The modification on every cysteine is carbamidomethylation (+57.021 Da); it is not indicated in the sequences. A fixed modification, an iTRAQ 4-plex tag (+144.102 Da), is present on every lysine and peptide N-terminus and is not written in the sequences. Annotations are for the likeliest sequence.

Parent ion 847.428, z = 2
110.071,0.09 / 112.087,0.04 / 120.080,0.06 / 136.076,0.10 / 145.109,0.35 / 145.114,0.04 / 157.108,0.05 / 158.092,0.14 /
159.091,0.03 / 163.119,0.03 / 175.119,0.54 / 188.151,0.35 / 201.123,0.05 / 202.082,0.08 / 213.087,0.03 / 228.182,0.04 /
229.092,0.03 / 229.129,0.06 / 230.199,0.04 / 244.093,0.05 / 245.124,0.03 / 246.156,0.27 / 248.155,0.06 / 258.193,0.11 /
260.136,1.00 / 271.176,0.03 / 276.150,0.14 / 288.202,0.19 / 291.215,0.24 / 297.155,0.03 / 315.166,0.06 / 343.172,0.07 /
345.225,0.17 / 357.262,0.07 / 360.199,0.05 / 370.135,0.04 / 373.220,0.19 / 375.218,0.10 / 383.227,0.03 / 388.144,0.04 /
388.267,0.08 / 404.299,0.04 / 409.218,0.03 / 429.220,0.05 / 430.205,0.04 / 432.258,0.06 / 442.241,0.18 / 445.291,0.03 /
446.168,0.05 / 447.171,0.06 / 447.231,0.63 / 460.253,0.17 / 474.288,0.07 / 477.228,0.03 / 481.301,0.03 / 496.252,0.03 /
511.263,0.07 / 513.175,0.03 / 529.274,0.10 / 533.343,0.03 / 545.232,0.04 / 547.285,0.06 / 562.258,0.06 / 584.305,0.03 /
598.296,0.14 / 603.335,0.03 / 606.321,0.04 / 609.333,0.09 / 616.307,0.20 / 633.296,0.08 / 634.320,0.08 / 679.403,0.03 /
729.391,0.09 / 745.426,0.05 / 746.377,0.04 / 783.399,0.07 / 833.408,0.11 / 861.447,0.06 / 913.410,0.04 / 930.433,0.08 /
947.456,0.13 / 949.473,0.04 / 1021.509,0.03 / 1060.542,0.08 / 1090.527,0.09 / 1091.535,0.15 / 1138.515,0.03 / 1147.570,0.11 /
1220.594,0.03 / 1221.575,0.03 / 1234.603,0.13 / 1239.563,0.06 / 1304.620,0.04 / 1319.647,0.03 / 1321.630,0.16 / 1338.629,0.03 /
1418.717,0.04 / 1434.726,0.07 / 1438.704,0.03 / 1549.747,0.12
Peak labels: 175.119 y1; 246.156 y2; 360.199 y3; 447.231 y4; 562.258 y5; 633.296 y6; 746.377 y7; 833.408 y8; 947.456 y9; 1060.542 y10; 1147.570 y11; 1234.603 y12; 1321.630 y13; 1434.726 y14; 260.136 b1; 373.220 b2; 460.253 b3; 547.285 b4; 634.320 b5; 861.447 b7; 157.108 y1-H2O; 158.092 y1-NH3; 229.129 y2-NH3; 343.172 y3-NH3; 429.220 y4-H2O; 430.205 y4-NH3; 545.232 y5-NH3; 930.433 y9-NH3; 442.241 b3-H2O; 529.274 b4-H2O; 616.307 b5-H2O; 729.391 b6-H2O; 345.225 a2; 432.258 a3; 606.321 a5; 201.123 int. IS; 202.082 int. NS; 297.155 int. SLN-H2O; 315.166 int. SLN; 388.144 int. ADSN; 112.087 imm R-NH3; 145.109 intact tag
Possible sequences:
1) DISSSLNSLADSNAR - confident
Formula: C65[13C]3H116N21[15N]O28 | Theoretical neutral mass: 1692.8400 Da | Matched intensity: 62% | Backbone bonds with an ion: 14 of 14 | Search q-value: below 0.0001 | Neutral mass: 1692.841 Da | Residues whose order the peaks leave open: none

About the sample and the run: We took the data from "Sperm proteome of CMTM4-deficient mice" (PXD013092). Biological source: Mus musculus. Sample conditions: material: sperm; itraq mix: Cmtm4 knockout and wild type. The protease here was trypsin. Acquisition was done on Q Exactive.